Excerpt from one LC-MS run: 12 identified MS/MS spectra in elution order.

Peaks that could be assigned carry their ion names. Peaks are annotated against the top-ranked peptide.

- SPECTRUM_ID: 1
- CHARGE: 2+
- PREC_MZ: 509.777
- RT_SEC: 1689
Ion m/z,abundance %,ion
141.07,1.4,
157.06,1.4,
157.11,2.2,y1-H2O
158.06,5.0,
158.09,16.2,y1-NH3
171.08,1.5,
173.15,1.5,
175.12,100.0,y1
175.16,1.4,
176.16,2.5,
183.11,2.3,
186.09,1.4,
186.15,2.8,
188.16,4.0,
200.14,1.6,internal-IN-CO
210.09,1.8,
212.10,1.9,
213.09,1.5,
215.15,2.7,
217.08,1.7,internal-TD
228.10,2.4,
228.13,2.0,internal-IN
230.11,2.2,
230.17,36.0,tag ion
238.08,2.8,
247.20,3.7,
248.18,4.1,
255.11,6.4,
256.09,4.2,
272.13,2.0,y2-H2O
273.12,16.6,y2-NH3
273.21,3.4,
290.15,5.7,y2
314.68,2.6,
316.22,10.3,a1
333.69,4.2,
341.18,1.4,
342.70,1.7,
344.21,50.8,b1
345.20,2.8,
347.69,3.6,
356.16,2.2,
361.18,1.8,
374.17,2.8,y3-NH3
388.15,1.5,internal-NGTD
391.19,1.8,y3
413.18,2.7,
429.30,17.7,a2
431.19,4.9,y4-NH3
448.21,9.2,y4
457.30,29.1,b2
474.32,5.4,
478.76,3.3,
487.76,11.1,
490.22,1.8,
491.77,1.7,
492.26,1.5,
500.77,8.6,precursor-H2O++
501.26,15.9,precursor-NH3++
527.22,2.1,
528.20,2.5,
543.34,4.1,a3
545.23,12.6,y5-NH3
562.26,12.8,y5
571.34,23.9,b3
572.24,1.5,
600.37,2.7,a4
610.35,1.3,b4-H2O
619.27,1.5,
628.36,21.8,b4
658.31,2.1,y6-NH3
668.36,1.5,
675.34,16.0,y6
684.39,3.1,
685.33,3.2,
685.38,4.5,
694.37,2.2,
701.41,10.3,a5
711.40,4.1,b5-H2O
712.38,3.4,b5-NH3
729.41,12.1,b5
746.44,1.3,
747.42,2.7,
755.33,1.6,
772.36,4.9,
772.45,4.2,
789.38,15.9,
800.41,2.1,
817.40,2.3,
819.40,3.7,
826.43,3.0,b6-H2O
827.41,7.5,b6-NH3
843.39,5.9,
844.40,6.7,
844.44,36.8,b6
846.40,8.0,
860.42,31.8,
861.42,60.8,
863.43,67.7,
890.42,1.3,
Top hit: (+229.16)-NINGTDR (prob. 0.99)
Elemental formula: C38[13C]4H72N13[15N]O15
Share of listed intensity explained: 59%

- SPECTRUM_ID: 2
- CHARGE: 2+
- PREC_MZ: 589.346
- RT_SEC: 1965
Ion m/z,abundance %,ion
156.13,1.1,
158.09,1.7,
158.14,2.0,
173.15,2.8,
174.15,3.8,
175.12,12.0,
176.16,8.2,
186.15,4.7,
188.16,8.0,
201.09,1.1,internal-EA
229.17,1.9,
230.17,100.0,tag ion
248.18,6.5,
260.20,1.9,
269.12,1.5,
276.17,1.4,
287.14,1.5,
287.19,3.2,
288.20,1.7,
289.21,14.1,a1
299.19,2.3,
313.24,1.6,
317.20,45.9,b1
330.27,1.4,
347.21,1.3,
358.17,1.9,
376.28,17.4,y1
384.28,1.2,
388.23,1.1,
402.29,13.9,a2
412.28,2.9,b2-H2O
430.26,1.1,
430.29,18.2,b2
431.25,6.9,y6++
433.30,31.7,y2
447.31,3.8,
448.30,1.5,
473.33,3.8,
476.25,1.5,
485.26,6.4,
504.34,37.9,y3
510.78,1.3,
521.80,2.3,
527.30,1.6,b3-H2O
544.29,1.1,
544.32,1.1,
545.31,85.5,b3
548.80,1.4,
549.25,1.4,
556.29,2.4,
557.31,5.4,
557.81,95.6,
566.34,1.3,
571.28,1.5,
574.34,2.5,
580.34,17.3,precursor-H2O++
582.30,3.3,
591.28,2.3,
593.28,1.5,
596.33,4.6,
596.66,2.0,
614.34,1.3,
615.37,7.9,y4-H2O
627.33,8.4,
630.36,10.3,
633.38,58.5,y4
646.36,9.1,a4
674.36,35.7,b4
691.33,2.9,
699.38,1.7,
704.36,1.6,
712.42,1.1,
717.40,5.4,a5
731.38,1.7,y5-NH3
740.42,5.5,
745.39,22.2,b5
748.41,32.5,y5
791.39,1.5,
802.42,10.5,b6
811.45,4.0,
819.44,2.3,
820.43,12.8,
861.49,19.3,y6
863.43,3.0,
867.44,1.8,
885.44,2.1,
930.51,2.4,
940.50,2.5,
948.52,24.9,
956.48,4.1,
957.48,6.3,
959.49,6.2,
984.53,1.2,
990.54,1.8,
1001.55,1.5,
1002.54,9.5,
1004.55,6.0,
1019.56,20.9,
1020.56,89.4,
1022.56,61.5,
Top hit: (+229.16)-SIDEAGK(+229.16) (prob. 0.99)
Elemental formula: C45[13C]8H90N10[15N]2O17
Share of listed intensity explained: 53%

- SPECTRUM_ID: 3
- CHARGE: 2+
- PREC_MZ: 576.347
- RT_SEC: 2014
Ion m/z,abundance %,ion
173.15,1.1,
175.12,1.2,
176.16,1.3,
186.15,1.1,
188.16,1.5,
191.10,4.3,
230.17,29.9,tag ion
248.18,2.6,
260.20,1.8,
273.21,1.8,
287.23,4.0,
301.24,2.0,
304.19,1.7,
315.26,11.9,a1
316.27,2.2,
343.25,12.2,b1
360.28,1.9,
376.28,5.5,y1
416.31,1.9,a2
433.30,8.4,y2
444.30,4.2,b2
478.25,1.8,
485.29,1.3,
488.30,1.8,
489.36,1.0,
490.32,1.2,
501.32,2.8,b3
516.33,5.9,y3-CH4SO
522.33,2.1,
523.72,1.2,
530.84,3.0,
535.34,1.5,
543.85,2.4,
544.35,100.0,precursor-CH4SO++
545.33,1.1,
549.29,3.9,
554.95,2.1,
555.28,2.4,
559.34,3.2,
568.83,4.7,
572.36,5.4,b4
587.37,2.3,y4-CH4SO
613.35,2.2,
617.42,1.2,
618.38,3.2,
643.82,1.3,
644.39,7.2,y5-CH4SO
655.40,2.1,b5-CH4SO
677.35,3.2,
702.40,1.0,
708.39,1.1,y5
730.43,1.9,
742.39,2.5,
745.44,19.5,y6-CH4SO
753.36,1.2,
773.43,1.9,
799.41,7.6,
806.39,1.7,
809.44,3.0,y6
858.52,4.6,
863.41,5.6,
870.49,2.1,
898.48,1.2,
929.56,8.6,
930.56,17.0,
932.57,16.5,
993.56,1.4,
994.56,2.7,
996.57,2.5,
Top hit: (+229.16)-ITGAM(+15.99)GK(+229.16) (prob. 0.90)
Elemental formula: C44[13C]8H92N10[15N]2O14S
Share of listed intensity explained: 59%

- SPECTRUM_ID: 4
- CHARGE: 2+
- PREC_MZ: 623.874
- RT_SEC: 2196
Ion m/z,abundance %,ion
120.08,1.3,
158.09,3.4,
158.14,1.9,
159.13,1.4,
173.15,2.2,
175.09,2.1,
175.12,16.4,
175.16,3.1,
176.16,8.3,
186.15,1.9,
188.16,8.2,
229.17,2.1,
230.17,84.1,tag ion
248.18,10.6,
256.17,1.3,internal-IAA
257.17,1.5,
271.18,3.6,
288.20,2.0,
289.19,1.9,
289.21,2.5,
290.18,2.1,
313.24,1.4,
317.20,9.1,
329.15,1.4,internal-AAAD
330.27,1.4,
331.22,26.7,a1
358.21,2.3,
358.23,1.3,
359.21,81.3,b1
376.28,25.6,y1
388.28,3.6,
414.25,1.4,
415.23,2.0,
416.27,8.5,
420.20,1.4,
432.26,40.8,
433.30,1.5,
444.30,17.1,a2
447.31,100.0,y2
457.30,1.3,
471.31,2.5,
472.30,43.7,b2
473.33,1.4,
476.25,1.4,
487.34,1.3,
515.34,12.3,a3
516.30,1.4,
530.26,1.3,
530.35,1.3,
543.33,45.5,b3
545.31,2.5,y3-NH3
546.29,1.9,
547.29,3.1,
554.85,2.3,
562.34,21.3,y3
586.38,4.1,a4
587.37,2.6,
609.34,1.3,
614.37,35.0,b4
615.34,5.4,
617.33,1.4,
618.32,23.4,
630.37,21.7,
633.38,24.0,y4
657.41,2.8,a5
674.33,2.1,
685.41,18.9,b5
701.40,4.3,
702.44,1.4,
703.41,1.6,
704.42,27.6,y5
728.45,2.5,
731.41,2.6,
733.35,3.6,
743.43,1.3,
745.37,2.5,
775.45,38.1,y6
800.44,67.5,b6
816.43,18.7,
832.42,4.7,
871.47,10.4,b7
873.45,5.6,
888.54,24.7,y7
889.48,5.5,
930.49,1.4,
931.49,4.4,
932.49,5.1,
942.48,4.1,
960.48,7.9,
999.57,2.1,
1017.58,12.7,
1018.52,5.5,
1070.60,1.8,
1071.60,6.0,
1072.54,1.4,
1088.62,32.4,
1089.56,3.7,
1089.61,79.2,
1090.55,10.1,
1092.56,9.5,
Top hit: (+229.16)-EIAAADAK(+229.16) (prob. 0.99)
Elemental formula: C49[13C]8H97N11[15N]2O17
Share of listed intensity explained: 60%

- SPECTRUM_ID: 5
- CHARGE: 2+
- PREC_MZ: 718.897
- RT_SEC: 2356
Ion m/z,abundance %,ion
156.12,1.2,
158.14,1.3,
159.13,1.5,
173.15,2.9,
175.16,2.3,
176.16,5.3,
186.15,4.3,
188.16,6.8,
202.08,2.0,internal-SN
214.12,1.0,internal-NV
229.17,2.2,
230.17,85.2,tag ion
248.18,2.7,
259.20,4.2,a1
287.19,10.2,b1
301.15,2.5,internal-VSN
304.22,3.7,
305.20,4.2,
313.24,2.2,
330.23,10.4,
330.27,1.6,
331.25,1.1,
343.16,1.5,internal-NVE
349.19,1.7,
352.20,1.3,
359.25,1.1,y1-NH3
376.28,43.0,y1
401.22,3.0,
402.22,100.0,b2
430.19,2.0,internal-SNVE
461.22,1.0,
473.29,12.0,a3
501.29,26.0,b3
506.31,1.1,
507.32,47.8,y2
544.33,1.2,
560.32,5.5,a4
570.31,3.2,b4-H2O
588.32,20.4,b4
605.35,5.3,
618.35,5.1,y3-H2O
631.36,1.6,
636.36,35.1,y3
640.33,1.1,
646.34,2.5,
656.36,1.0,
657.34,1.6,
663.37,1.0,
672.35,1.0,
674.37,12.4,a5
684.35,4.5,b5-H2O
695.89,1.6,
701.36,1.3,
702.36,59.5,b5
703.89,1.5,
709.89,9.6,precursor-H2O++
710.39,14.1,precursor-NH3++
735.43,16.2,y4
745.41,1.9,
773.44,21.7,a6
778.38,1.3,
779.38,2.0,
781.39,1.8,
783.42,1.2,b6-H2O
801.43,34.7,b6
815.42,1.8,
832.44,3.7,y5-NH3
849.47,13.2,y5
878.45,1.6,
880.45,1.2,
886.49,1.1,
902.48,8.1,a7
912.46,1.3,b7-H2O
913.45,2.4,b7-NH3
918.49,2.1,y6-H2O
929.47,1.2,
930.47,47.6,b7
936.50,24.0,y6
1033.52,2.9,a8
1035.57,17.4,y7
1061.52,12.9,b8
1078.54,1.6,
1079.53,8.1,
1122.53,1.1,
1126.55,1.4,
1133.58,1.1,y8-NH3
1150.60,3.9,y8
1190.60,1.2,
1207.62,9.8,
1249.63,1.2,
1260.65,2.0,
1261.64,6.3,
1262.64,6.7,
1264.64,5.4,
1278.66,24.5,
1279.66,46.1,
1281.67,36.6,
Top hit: (+229.16)-GDVSNVEMK(+229.16) (prob. 0.99)
Elemental formula: C55[13C]8H107N13[15N]2O20S
Share of listed intensity explained: 74%

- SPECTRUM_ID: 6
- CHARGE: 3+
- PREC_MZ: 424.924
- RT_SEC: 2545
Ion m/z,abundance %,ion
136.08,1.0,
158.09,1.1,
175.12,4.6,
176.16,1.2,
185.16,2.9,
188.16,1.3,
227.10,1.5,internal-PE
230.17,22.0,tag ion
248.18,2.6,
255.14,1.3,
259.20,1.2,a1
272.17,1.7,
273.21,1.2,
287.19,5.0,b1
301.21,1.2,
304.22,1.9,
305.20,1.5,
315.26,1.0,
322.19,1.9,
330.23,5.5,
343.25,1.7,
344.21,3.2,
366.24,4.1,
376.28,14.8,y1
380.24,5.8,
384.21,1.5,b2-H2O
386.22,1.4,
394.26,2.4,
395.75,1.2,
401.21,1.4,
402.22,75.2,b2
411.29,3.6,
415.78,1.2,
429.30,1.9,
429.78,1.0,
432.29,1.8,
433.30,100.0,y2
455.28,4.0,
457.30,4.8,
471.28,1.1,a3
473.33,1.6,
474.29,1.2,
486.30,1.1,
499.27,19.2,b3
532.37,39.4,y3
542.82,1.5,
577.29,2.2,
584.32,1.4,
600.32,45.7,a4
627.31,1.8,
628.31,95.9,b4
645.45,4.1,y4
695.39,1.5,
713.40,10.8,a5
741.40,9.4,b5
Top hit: (+229.16)-GDPEIVGK(+229.16) (prob. 0.99)
Elemental formula: C51[13C]8H99N11[15N]2O17
Share of listed intensity explained: 84%

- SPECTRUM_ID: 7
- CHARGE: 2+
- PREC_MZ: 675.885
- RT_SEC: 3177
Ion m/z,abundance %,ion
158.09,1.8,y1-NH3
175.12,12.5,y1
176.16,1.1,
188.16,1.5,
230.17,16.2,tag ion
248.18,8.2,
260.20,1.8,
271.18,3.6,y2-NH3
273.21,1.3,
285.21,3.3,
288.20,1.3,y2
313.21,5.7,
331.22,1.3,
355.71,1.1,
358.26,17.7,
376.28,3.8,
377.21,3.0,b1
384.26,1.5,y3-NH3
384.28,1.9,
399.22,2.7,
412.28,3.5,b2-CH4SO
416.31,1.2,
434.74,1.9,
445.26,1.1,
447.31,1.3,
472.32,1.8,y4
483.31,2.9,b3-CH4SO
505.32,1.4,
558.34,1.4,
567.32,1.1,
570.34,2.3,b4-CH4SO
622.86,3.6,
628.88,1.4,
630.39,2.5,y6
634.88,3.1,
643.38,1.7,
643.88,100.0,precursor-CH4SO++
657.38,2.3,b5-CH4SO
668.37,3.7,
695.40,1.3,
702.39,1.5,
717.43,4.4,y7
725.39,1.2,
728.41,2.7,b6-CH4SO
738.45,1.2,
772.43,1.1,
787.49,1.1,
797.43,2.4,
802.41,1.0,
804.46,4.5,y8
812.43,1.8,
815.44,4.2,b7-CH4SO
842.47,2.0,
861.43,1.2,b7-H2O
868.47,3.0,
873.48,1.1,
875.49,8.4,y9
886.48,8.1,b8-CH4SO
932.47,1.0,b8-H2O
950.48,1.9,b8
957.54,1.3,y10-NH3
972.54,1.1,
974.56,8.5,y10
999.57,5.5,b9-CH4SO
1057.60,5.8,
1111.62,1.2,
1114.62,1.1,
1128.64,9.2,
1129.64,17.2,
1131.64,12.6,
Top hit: (+229.16)-M(+15.99)VASSASALLR (prob. 0.99)
Elemental formula: C54[13C]4H104N15[15N]O18S
Share of listed intensity explained: 59%

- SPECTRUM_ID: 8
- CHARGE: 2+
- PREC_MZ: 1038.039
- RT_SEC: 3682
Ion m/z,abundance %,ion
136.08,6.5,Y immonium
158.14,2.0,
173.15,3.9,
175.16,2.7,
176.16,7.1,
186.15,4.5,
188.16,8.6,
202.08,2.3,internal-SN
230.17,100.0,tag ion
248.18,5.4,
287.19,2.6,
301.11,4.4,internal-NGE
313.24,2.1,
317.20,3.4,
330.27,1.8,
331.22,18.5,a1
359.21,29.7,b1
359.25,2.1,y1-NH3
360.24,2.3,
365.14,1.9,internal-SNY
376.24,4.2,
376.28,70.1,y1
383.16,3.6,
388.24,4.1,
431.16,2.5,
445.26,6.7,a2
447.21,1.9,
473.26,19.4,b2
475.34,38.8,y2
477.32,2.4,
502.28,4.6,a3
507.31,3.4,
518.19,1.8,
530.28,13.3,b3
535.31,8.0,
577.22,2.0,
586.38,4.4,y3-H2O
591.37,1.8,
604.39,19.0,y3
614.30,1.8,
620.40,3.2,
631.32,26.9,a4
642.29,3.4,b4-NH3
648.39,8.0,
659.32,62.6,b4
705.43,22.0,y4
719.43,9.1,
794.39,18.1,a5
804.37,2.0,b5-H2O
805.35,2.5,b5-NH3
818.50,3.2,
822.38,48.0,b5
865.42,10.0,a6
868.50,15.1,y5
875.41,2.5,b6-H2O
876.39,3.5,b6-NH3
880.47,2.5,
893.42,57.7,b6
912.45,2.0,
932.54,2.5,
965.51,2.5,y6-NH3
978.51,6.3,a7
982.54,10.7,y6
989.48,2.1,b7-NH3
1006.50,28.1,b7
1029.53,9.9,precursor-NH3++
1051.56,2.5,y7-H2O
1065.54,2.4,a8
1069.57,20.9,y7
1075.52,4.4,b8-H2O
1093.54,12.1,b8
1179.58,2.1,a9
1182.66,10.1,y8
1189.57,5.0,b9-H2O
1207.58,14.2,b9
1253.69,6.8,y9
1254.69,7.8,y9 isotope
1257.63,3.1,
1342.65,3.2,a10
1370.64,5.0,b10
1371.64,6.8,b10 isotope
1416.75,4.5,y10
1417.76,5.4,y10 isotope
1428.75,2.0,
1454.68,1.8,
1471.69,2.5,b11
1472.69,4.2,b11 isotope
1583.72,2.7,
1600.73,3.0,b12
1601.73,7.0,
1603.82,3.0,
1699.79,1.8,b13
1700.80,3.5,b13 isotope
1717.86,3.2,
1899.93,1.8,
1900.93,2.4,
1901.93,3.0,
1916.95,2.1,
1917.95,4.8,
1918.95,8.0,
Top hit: (+229.16)-ENGEYALSNYTEVK(+229.16) (prob. 0.99)
Elemental formula: C86[13C]8H145N19[15N]2O31
Share of listed intensity explained: 83%

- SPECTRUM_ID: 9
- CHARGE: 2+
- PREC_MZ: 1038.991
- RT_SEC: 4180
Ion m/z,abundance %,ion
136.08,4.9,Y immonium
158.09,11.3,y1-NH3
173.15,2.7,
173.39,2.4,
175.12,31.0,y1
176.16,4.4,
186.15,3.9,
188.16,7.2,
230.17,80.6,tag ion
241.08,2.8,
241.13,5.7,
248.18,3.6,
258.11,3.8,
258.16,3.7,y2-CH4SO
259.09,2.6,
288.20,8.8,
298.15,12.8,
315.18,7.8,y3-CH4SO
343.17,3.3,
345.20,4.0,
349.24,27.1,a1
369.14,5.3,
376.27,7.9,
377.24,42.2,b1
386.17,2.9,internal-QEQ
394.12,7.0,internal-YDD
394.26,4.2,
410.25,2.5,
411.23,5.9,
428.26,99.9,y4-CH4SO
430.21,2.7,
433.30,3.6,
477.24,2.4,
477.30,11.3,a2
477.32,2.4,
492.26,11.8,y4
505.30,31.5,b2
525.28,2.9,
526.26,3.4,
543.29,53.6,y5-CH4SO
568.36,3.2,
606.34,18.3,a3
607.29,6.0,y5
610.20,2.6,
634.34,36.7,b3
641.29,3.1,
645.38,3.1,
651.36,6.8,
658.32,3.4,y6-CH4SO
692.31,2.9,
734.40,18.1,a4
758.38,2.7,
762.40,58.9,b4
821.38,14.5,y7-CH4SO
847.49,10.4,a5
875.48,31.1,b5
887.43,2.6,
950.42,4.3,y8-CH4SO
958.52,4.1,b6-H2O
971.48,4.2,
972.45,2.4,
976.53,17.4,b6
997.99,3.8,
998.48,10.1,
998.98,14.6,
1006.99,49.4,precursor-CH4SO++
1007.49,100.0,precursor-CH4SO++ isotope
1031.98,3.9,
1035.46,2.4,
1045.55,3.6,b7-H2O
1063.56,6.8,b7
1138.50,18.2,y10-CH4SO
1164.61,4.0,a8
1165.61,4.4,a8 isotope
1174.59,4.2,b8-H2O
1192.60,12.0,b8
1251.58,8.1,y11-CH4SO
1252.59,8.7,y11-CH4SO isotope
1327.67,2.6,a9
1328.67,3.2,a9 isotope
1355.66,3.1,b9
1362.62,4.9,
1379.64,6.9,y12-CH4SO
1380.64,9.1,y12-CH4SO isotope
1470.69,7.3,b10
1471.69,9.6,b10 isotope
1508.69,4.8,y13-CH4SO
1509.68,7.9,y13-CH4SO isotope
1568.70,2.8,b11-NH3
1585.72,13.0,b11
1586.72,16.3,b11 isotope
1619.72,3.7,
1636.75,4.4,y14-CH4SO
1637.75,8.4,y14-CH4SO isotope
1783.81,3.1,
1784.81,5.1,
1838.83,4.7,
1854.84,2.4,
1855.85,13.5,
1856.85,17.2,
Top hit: (+229.16)-FQEQITSEYDDLGM(+15.99)R (prob. 0.99)
Elemental formula: C86[13C]4H138N21[15N]O32S
Share of listed intensity explained: 81%

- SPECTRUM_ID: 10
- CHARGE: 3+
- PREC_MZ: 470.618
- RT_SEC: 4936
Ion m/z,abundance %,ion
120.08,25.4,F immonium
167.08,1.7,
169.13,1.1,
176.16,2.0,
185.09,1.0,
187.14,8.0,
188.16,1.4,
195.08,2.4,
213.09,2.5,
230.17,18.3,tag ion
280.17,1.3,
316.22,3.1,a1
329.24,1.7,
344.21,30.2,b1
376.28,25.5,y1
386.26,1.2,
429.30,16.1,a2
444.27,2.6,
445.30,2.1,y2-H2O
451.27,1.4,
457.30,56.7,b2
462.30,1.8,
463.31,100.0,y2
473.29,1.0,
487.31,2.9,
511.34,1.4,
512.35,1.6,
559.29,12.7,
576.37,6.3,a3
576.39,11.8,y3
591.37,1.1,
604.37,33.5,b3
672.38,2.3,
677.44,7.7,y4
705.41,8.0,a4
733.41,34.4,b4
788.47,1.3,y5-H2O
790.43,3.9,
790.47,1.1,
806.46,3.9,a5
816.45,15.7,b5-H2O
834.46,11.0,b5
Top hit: (+229.16)-NLFETISK(+229.16) (prob. 0.99)
Elemental formula: C59[13C]8H110N12[15N]2O18
Share of listed intensity explained: 88%

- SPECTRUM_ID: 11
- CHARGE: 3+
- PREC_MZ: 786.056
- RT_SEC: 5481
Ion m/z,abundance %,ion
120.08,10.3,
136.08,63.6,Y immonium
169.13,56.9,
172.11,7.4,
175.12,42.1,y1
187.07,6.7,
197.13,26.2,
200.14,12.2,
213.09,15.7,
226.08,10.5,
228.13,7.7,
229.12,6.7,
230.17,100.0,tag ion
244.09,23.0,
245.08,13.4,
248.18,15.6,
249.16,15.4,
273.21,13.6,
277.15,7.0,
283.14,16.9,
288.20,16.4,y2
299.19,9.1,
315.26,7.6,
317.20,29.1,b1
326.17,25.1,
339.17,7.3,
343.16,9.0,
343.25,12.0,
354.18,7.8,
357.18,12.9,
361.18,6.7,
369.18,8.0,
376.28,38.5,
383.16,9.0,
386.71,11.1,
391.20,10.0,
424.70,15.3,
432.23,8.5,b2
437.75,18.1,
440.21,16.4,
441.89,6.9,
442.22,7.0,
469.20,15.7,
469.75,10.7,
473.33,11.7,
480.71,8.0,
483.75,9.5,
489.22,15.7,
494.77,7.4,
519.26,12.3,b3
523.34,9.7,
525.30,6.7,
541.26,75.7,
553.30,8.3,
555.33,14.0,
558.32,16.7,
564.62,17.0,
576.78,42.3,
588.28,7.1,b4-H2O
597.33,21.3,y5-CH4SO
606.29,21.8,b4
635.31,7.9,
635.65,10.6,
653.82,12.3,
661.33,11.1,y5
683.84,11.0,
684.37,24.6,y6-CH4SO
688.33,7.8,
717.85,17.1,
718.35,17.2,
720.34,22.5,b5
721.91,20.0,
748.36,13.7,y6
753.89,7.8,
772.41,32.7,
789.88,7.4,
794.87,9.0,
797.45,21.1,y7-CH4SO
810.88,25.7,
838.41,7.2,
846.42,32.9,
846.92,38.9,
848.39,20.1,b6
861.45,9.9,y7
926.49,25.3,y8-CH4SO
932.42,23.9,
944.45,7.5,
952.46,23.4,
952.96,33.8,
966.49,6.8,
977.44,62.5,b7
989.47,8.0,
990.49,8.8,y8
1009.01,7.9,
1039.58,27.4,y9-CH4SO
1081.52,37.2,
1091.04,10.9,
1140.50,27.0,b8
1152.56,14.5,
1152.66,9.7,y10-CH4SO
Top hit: (+229.16)-SDSSNQEYIIELSPM(+15.99)EIR (prob. 0.99)
Elemental formula: C97[13C]4H163N24[15N]O37S
Share of listed intensity explained: 33%

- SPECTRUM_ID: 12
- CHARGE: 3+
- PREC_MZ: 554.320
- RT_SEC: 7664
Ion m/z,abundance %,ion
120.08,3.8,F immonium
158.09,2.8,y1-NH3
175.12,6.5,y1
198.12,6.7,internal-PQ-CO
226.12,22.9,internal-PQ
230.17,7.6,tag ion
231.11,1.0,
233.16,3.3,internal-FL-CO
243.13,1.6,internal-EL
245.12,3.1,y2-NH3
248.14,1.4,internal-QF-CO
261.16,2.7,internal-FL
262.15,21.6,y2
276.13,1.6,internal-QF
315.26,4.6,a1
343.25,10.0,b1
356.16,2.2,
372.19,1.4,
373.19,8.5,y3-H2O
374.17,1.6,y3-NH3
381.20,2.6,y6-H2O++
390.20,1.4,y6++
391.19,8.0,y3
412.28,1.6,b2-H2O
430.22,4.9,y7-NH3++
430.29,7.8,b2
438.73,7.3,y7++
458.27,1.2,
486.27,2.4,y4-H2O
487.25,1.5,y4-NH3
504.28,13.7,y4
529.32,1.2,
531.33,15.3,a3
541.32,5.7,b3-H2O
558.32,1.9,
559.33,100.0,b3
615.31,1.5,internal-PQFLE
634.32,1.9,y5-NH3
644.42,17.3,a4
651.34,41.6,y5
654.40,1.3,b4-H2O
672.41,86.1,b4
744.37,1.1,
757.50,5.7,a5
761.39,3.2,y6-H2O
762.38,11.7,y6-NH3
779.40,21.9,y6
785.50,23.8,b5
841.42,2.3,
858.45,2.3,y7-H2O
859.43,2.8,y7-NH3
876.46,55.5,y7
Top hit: (+229.16)-ISELLPQFLESR (prob. 0.99)
Elemental formula: C73[13C]4H126N17[15N]O22
Share of listed intensity explained: 98%

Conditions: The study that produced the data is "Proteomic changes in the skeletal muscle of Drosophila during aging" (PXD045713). The sample was prepared from Drosophila melanogaster. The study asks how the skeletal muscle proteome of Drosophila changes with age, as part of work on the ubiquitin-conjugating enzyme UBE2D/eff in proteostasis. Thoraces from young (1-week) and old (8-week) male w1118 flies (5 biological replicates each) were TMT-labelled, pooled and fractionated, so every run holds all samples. Conditions of this sample: run type: fraction series; strain: w1118; material: thorax (skeletal muscle), male; mixed conditions: age 1 week and 8 weeks; fraction: 7. enzyme=trypsin. Spectra from Orbitrap Fusion, fragmentation method HCD.